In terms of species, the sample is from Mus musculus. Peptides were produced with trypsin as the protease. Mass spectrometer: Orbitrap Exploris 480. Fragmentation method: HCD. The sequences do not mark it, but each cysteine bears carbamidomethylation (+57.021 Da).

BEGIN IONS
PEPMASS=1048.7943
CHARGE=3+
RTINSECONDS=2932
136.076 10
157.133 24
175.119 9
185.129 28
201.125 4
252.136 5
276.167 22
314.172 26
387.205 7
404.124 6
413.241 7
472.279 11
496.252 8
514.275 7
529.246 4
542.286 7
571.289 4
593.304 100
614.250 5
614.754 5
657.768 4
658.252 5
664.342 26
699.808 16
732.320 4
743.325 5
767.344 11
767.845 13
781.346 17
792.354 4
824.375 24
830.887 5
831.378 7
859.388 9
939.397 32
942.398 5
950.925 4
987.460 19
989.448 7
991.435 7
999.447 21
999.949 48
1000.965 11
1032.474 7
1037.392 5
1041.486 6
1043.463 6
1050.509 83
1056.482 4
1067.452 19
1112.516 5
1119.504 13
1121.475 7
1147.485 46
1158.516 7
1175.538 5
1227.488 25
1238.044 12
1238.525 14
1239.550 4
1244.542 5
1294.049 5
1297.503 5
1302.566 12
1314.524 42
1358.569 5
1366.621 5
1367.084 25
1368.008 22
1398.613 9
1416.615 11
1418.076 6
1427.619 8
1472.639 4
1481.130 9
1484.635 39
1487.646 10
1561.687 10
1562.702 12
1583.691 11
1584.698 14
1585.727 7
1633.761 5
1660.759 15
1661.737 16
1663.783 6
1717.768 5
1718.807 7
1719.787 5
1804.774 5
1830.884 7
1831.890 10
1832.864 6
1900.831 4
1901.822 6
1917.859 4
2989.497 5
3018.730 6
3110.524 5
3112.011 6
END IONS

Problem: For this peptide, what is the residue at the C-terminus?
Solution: R, arginine.

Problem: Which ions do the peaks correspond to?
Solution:
136.076,immonium Y
157.133,a2
175.119,y1
185.129,b2
201.125,internal-LS
252.136,internal-PPG
276.167,y2
314.172,b3
404.124,internal-CQD
413.241,b4
496.252,y4
542.286,b5
571.289,internal-PPGYVG
593.304,y5
614.250,y10 2+
614.754,y10 2+ M+1
657.768,y11 2+
664.342,y6
699.808,b12 2+
781.346,b13 2+
792.354,y14 2+
824.375,y7
830.887,b14 2+
859.388,b15 2+
939.397,y8
942.398,y17-NH3 2+
950.925,y17 2+
987.460,b8
999.447,y18 2+
999.949,y18 2+ M+1
1067.452,y9
1147.485,b9
1227.488,y10
1244.542,b10
1297.503,y11-NH3
1314.524,y11
1398.613,b12
1427.619,y12
1484.635,y13
1561.687,b13
1562.702,b13 M+1
1583.691,y14
1584.698,y14 M+1
1660.759,b14
1717.768,b15
1900.831,y17
1901.822,y17 M+1
1917.859,b17

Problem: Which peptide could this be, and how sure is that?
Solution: ALEVEECRCPPGYVGLSCQDCAPGYTR
Certainty: very high
Next best: none found

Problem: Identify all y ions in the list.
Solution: y1, y2, y4, y5, y6, y7, y8, y9, y10, y11, y12, y13, y14, y17 and y18.

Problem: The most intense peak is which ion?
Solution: m/z 593.304 represents y5, namely the last 5 residues (PGYTR), charge 1+.

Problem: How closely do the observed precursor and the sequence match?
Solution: Calc. m/z 1048.7929, error +1.3 ppm.

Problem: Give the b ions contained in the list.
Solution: b2, b3, b4, b5, b8, b9, b10, b12, b13, b14, b15 and b17.